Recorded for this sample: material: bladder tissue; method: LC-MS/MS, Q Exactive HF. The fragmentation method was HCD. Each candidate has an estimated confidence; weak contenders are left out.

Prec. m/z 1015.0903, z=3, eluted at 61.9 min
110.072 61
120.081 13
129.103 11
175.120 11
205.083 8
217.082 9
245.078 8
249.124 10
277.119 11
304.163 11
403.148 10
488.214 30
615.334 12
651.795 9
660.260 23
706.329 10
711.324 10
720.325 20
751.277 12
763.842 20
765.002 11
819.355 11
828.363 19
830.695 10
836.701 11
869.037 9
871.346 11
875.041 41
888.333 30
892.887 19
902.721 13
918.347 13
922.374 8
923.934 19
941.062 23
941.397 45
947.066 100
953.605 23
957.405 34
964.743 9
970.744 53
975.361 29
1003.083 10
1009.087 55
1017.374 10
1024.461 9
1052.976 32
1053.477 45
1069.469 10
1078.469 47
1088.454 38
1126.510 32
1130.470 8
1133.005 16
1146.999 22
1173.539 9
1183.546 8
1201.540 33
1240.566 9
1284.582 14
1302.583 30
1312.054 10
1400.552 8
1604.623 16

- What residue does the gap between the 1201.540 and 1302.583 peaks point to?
  A difference of 101.043 is observed; it matches threonine (T), residue mass 101.048.

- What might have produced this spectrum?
  TRDDGDEEGLLTHSEEELEHSQDTDAD (prob. 99%)

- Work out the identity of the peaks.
  y2 (205.083); y7 (751.277); y8 (888.333); y9 (1017.374); y10 (1130.470); y14 (1604.623); y15++ (871.346); b4 (488.214); b6 (660.260); b8 (918.347); b9 (975.361); b10 (1088.454); b11 (1201.540); b12 (1302.583); b12++ (651.795); b13++ (720.325); b14++ (763.842); b15++ (828.363); b16++ (892.887); b17++ (957.405); b19++ (1078.469); b20++ (1146.999); b23++ (1312.054); y4-H2O (403.148); b12-H2O (1284.582); b13-H2O++ (711.324); b15-H2O++ (819.355); b19-H2O++ (1069.469); a11 (1173.539); parent-H2O+++ (1009.087); internal SE (217.082); internal DE (245.078); Imm-H (110.072)